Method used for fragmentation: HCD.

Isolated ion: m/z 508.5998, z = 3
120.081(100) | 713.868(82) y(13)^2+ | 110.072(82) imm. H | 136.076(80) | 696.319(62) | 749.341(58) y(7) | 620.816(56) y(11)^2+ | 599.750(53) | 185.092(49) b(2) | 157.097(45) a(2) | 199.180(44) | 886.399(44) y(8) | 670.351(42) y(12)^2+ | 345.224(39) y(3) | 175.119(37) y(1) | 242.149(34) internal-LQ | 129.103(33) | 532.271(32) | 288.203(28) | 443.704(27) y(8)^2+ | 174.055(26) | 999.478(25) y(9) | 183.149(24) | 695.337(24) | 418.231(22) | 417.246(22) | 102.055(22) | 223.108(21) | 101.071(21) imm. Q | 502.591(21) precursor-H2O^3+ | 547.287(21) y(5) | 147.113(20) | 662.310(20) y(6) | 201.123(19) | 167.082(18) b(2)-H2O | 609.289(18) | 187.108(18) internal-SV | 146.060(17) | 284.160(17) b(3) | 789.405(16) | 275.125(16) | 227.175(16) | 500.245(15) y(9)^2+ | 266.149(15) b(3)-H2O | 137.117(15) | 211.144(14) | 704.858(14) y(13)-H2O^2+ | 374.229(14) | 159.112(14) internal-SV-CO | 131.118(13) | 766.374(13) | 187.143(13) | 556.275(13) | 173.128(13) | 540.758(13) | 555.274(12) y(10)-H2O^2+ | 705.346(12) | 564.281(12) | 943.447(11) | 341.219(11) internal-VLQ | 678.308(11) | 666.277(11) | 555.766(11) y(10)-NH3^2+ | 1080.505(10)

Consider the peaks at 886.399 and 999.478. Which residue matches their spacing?
Delta = 113.079; match: leucine or isoleucine (L/I) (residue mass 113.084).

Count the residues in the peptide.
The peptide has 14 residues.

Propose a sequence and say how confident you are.
PSVLQLHSDSDLGR
Conf.: very high